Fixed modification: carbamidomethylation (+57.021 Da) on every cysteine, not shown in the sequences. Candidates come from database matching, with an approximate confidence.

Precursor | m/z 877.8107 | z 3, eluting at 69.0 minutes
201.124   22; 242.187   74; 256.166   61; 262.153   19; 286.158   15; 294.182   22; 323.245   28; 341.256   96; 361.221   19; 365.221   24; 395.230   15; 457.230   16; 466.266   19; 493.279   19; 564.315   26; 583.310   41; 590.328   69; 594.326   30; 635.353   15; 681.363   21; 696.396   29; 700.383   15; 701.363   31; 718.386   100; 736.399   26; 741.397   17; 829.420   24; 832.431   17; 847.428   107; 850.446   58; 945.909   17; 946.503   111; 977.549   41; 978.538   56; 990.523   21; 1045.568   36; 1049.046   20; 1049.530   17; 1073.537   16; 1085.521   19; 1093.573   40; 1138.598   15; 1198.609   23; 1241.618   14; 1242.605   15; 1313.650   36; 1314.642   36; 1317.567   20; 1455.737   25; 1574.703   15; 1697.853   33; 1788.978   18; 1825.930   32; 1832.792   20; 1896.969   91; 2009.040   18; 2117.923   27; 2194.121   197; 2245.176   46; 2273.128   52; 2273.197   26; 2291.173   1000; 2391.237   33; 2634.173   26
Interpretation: LKVPPSIAQFS[+27.9949]QTLDKNTAAQAFK (65%) or LKVPPSIAQFSQT[+27.9949]LDKNTAAQAFK (20%) or other (15%)
Ions assigned under the best match:
201.124   22 (SI internal); 242.187   74 (b2); 256.166   61 (unassigned); 262.153   19 (unassigned); 286.158   15 (unassigned); 294.182   22 (y2); 323.245   28 (b3-H2O); 341.256   96 (b3); 361.221   19 (unassigned); 365.221   24 (y3); 395.230   15 (PPSI internal); 457.230   16 (unassigned); 466.266   19 (PPSIA internal); 493.279   19 (y4); 564.315   26 (y5); 583.310   41 (unassigned); 590.328   69 (b11-NH3²⁺); 594.326   30 (PPSIAQ internal); 635.353   15 (y6); 681.363   21 (unassigned); 696.396   29 (unassigned); 700.383   15 (unassigned); 701.363   31 (unassigned); 718.386   100 (y13²⁺); 736.399   26 (y7); 741.397   17 (unassigned); 829.420   24 (unassigned); 832.431   17 (y8-H2O); 847.428   107 (unassigned); 850.446   58 (y8); 945.909   17 (unassigned); 946.503   111 (unassigned); 977.549   41 (unassigned); 978.538   56 (y9); 990.523   21 (b18-NH3²⁺); 1045.568   36 (unassigned); 1049.046   20 (y19²⁺); 1049.530   17 (unassigned); 1073.537   16 (unassigned); 1085.521   19 (unassigned); 1093.573   40 (y10); 1138.598   15 (unassigned); 1198.609   23 (unassigned); 1241.618   14 (unassigned); 1242.605   15 (unassigned); 1313.650   36 (unassigned); 1314.642   36 (unassigned); 1317.567   20 (unassigned); 1455.737   25 (unassigned); 1574.703   15 (unassigned); 1697.853   33 (y15); 1788.978   18 (unassigned); 1825.930   32 (y16); 1832.792   20 (unassigned); 1896.969   91 (y17); 2009.040   18 (unassigned); 2117.923   27 (unassigned); 2194.121   197 (y20); 2245.176   46 (unassigned); 2273.128   52 (unassigned); 2273.197   26 (unassigned); 2291.173   1000 (y21); 2391.237   33 (unassigned); 2634.173   26 (unassigned)

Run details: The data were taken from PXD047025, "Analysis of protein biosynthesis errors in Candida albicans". Source species: Candida albicans. The study develops mass spectrometry and bioinformatics pipelines to detect low-level amino acid misincorporation across the Candida albicans proteome. It compares a wild-type strain with an engineered strain that misincorporates leucine at high levels at CUG codons. Each lysate was split into 8 gel fractions, and the fractions were reinjected using exclusion lists. Recorded for this sample: strain: T0; genotype: wild type; material: cells; medium: YPD; time: exponential phase (OD 1.0-1.5). Cleavage enzyme: trypsin. Note that the instrument was Q Exactive.